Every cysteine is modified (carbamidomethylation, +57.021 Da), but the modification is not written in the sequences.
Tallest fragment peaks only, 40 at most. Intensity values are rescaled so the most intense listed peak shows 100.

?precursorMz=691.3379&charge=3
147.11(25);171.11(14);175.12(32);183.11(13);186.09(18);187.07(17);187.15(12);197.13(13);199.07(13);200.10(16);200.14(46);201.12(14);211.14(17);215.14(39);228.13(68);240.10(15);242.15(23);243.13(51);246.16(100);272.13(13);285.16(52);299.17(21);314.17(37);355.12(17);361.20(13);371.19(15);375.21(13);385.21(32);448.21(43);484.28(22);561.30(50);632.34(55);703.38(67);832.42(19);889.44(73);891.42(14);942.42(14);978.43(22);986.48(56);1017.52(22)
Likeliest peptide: (carb)-LEAAVAEAEQQGEAALSDAR, highly likely
Molecular formula: C84H138N26O35 | Calculated mass: 2070.9818 Da | Error: +4.9 ppm | Matched intensity: 43% | Bond coverage: 8 of 19 | Residues whose order the peaks leave open: L1-Q11, S17-D18
Annotated peaks: [(175.12, "y1"), (242.15, "int AAV"), (246.16, "y2"), (272.13, "int EAA"), (371.19, "int EAAV"), (385.21, "int EAAL"), (448.21, "y4"), (561.30, "y5"), (632.34, "y6"), (703.38, "y7"), (832.42, "y8"), (889.44, "y9")]

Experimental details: The origin of the sample is Homo sapiens. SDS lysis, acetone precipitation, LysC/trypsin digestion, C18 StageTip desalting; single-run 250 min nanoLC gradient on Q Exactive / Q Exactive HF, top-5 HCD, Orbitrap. Sample details: material: cell line; strain: CAOV3. The proteins had been digested by trypsin. The spectra were recorded with HCD fragmentation.